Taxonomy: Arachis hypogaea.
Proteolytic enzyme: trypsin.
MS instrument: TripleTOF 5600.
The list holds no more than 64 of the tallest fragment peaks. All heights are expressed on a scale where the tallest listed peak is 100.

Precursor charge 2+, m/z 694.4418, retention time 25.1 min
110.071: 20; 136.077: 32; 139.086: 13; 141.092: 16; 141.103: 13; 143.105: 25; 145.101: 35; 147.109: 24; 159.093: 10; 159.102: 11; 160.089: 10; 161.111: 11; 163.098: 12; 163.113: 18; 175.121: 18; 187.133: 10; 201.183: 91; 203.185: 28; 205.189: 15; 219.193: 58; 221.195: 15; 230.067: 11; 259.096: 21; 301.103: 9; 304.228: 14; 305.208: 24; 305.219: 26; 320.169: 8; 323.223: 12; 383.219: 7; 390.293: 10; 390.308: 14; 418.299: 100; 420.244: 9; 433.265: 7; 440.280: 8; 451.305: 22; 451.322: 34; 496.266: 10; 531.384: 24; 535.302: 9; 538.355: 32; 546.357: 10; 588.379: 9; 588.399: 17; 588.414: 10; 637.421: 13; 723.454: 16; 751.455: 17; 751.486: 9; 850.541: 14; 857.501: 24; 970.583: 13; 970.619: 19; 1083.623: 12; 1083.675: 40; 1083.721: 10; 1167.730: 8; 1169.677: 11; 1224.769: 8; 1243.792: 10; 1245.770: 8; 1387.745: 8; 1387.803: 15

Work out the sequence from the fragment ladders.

Since the precursor at m/z 694.4418 has charge 2+, its neutral mass is 1386.869 Da.

Beginning at water plus a proton (19.018), read the y ions from the C-terminus:
y1 451.322: +432.304 = K(+304.21)
y2 538.355: +87.033 = S
y3 637.421: +99.066 = V
y5 857.501: +220.080 = tentatively G + Y, order unknown
y6 970.583: +113.082 = L/I
Whole peptide (MH+) minus the last y ion: 417.29 = L/I with the terminal +304.21

Beginning at a proton (1.007), read the b ions from the N-terminus:
b1 418.299: +417.292 = L/I with the terminal +304.21
b2 531.384: +113.085 = L/I
b3 588.399: +57.015 = G
b4 751.455: +163.056 = Y
b5 850.541: +99.086 = V
Taking water and the last b ion from MH+ leaves 519.32 = tentatively K(+304.21) + S, order unknown

Spectrum assigned to (itraq8)-LLGYVSK(itraq8) (calc. 1386.870 Da). The mass differences alone cannot distinguish L from I.

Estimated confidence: near certain, 99%
Peak labels: y1 451.32, y2 538.36, y3 637.42, y5 857.50, y6 970.58, b1 418.30, b2 531.38, b3 588.40, b4 751.46, b5 850.54, y5-H2O^2 420.24, a1 390.31, imm(Y) 136.08